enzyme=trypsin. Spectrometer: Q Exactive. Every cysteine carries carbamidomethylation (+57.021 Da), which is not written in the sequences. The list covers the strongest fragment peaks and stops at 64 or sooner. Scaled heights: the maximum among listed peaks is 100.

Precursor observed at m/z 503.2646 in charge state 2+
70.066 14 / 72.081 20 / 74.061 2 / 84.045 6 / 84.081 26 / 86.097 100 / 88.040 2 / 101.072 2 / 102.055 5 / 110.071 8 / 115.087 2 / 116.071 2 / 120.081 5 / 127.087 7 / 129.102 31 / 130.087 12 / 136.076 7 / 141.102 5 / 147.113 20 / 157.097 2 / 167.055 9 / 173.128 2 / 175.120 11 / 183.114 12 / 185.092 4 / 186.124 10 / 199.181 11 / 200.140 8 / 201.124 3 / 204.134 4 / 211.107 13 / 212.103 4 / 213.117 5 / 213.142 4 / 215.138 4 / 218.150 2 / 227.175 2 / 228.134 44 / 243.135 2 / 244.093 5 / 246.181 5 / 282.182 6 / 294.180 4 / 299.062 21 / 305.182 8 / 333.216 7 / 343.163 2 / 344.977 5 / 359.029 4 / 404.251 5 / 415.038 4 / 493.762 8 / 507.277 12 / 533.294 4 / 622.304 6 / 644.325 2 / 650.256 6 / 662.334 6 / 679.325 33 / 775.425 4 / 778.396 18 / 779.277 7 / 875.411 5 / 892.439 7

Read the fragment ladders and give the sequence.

The 2+ precursor at m/z 503.2646 corresponds to a neutral mass of 1004.515 Da.

y series | from C-terminus | start H2O + H+ (19.018):
y1 147.113: +128.095 = K
y2 246.181: +99.068 = V
y3 333.216: +87.035 = S
y5 507.277: +174.061 = possibly S + S
y6 622.304: +115.027 = D
y7 679.325: +57.021 = G
y8 778.396: +99.071 = V
y9 892.439: +114.043 = N
From the final y ion to the whole peptide (MH+): 113.08 = L/I

Sequence with mass gaps: LNVGD[174.061]SVK. L is written for L/I.

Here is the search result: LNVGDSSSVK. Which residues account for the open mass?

174.061 Da is SS, whose residues add up to 174.064.
Calculated mass 1004.514 Da; observed 1004.515 Da.

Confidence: 0.99
Annotated peaks:
mz,ion
147.113,y(1)
246.181,y(2)
333.216,y(3)
507.277,y(5)
622.304,y(6)
679.325,y(7)
778.396,y(8)
892.439,y(9)
228.134,b(2)
129.102,y(1)-H2O
130.087,y(1)-NH3
875.411,y(9)-NH3
211.107,b(2)-NH3
200.140,a(2)
157.097,int(VG)
72.081,immonium V
84.081,immonium K-NH3
86.097,immonium L/I
88.040,immonium D